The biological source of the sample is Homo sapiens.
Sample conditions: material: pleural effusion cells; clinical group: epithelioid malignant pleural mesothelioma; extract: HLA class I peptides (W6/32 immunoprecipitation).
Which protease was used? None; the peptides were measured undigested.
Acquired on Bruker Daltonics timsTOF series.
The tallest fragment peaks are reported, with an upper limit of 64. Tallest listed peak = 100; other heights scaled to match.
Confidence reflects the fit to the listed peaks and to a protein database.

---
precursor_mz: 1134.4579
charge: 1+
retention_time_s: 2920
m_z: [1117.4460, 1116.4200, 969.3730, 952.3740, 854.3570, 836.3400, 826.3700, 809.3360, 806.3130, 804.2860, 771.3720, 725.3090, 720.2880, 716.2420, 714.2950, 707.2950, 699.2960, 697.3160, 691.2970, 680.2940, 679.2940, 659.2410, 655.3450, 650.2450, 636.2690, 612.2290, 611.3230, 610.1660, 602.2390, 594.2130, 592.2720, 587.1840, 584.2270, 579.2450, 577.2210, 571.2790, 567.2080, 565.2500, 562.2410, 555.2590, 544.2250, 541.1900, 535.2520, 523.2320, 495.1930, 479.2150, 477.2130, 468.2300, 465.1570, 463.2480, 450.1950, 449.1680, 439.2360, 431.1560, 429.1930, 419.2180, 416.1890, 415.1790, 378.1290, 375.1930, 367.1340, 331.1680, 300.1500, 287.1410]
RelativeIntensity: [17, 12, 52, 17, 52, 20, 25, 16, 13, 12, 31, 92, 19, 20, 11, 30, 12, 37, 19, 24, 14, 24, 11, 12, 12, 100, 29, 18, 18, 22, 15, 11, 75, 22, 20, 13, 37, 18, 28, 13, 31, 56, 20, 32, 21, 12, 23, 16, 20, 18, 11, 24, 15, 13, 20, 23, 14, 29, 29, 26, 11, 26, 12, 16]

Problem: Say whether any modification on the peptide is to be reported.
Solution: None to report.

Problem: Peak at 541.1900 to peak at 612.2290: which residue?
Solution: The two peaks differ by 71.0390; this matches alanine (A), residue mass 71.0371.

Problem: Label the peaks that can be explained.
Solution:
mz,ion
612.2290,b5
725.3090,b6
584.2270,a5
541.1900,b4
969.3730,b8
854.3570,b7
697.3160,a6
523.2320,y4
707.2950,b6-18
378.1290,internal FDD
415.1790,internal DDAL
449.1680,internal FDDA
594.2130,b5-18
429.1930,internal DALE
836.3400,b7-18
691.2970,y6-18
1117.4460,prec-17
416.1890,internal DDAL iso1
806.3130,y7-18
1116.4200,prec-18
300.1500,internal DAL

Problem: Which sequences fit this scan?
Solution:
1) YFDDALEDF 99%

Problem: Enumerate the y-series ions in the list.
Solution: y4.

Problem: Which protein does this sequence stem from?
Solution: Tetratricopeptide repeat protein 32 (TTC32, Q5I0X7), residues 107 to 115.

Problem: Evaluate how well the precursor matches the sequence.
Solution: The computed m/z is 1134.4626; the error is therefore -4.1 ppm.